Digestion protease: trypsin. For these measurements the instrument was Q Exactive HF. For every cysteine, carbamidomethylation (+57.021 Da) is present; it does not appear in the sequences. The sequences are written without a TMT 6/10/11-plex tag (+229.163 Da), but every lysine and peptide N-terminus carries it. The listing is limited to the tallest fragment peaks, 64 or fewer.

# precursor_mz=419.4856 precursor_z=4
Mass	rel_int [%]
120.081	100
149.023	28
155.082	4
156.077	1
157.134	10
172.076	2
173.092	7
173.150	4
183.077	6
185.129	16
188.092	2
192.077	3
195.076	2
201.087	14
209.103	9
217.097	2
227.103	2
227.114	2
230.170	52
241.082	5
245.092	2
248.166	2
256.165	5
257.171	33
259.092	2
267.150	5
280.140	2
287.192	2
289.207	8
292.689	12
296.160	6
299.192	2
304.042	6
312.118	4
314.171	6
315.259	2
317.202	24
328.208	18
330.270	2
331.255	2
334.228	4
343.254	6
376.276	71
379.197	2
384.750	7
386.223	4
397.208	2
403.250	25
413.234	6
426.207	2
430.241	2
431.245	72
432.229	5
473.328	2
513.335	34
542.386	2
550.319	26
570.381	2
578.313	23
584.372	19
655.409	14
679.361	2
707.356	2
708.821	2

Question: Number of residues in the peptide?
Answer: 11 residues in total.

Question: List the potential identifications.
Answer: SNFEEALAAHK (near certain, 99%)

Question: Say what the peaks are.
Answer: 376.276 = y1 | 513.335 = y2 | 257.171 = y2(2+) | 584.372 = y3 | 292.689 = y3(2+) | 655.409 = y4 | 328.208 = y4(2+) | 384.750 = y5(2+) | 317.202 = b1 | 431.245 = b2 | 578.313 = b3 | 707.356 = b4 | 413.234 = b2-H2O | 289.207 = a1 | 403.250 = a2 | 550.319 = a3 | 679.361 = a4 | 157.134 = internal AL-CO | 173.092 = internal EA-CO | 183.077 = internal EA-H2O | 185.129 = internal AL | 201.087 = internal EA | 209.103 = internal AH | 241.082 = internal EE-H2O | 256.165 = internal ALA | 259.092 = internal EE | 280.140 = internal AAH | 296.160 = internal EAL-H2O | 314.171 = internal EAL | 120.081 = imm F | 230.170 = tag ion